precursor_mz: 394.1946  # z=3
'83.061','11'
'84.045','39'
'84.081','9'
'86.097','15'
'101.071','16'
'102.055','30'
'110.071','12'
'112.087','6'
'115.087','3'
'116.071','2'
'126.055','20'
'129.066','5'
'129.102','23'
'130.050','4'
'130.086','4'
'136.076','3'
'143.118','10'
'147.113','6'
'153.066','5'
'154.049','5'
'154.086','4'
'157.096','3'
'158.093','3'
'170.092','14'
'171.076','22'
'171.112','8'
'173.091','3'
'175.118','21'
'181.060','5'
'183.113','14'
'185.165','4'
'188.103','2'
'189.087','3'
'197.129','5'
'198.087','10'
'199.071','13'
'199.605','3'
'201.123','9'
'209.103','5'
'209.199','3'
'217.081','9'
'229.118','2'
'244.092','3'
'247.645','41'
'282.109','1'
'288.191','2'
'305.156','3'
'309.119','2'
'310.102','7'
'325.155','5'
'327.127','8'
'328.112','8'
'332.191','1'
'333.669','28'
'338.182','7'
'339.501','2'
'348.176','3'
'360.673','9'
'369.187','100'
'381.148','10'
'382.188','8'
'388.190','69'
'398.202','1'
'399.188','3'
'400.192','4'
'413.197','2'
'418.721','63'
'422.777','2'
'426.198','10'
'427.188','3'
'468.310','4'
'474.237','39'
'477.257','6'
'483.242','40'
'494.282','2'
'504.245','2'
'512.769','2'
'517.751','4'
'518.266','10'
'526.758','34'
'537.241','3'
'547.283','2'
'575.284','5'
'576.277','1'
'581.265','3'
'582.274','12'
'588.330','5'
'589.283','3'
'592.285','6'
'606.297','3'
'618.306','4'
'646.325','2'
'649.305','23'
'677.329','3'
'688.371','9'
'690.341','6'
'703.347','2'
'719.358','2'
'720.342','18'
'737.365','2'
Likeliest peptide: QSEVAGDRYR, probability 0.99
Mods: none
Explained intensity: 69%
Bonds covered: 9 of 9
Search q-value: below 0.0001
Protein: Uncharacterized protein (RAM_00205, A0A9R0NQ32)
Location: 102-111
Organism: Amycolatopsis mediterranei
Stretches of unproven order: none
Identified fragments: y6++ at 369.187, parent-H2O+++ at 388.190, y7++ at 418.721, y3++ at 247.645, y8++ at 483.242, y8-H2O++ at 474.237, imm. E-H2O at 84.045, y9++ at 526.758, imm. E at 102.055, y5++ at 333.669, y5-NH3 at 649.305, y1 at 175.118, y6-NH3 at 720.342, a1 at 101.071, b2-NH3 at 199.071, b2-H2O at 198.087, b4-H2O at 426.198, VA-CO internal at 143.118, EV-CO internal at 201.123, SE internal at 217.081, y6-NH3++ at 360.673, VA internal at 171.112, b3-NH3 at 328.112, b3-H2O at 327.127, y2 at 338.182, imm. R-NH3 at 112.087, y3-NH3 at 477.257, y4-NH3 at 592.285, AG internal at 129.066, y5-NH3++ at 325.155, AGDR internal at 400.192, y9-H2O++ at 517.751, SE-CO internal at 189.087, imm. Y at 136.076, AGD internal at 244.092, y4++ at 305.156, y1-NH3 at 158.093, y3 at 494.282, EV internal at 229.118, y6-H2O at 719.358, y6 at 737.365, a2 at 188.103, b8-H2O++ at 413.197

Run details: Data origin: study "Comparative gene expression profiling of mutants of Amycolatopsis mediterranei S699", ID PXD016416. This sample is of Amycolatopsis mediterranei S699 origin. Conditions of this sample: material: cells. Proteins were proteolysed with trypsin. The spectra were recorded on Q Exactive.